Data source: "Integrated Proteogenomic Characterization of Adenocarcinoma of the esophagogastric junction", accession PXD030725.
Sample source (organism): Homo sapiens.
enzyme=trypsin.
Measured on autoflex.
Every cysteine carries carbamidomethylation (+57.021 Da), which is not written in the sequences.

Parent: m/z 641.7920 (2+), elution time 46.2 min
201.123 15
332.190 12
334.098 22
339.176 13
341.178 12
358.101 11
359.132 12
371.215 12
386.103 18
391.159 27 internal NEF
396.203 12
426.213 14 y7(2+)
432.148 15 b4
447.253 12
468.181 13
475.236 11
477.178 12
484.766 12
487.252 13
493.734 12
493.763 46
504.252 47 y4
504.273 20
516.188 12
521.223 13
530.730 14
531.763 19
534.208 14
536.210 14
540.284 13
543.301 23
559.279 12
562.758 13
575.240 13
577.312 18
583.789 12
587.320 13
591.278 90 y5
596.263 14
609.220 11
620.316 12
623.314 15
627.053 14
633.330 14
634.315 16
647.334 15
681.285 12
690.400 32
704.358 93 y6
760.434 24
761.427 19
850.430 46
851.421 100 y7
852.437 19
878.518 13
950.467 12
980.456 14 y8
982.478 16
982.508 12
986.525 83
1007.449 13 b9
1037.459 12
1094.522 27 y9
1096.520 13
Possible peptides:
- GMNEFISPMEK - 0.99
Chemical formula: C55H87N13O18S2
Mass error: -3.0 ppm
Explained intensity: 33%
Cleavages seen: 7 of 10
Taxon: Homo sapiens
Stretches of unproven order: G1-M2, P8-M9, E10-K11